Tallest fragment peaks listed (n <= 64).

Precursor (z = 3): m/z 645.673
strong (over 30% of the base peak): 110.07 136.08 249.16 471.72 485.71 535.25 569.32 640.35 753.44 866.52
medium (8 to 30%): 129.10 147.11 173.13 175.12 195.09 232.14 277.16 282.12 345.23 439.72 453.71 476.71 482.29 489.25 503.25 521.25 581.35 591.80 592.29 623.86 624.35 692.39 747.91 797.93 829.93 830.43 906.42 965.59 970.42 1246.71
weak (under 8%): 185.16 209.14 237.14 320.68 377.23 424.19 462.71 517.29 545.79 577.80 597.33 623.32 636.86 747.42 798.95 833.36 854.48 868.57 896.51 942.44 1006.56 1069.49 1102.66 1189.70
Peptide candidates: {"YLM[Oxidation]QHGSHVILASHLGR": 0.99}
Molecular formula: C85H135N27O23S | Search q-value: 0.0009
Annotation: y1 at 175.12 | y2 at 232.14 | y3 at 345.23 | y4 at 482.29 | y5 at 569.32 | y6 at 640.35 | y6^2+ at 320.68 | y7 at 753.44 | y7^2+ at 377.23 | y8 at 866.52 | y9 at 965.59 | y10 at 1102.66 | y12 at 1246.71 | y12^2+ at 623.86 | y13^2+ at 692.39 | y15^2+ at 829.93 | b2 at 277.16 | b3 at 424.19 | b7 at 833.36 | b8 at 970.42 | b8^2+ at 485.71 | b9 at 1069.49 | b9^2+ at 535.25 | y6-NH3 at 623.32 | y14-H2O^2+ at 747.42 | y14-NH3^2+ at 747.91 | y15-CH4SO^2+ at 797.93 | b8-CH4SO at 906.42 | b8-H2O^2+ at 476.71 | a2 at 249.16 | int HG at 195.09 | int HV-CO at 209.14 | int HV at 237.14 | int HGS at 282.12 | immonium H at 110.07 | immonium Y at 136.08 | y15^2+ isotope at 830.43

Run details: Digestion: trypsin. MS/MS fragmentation: HCD.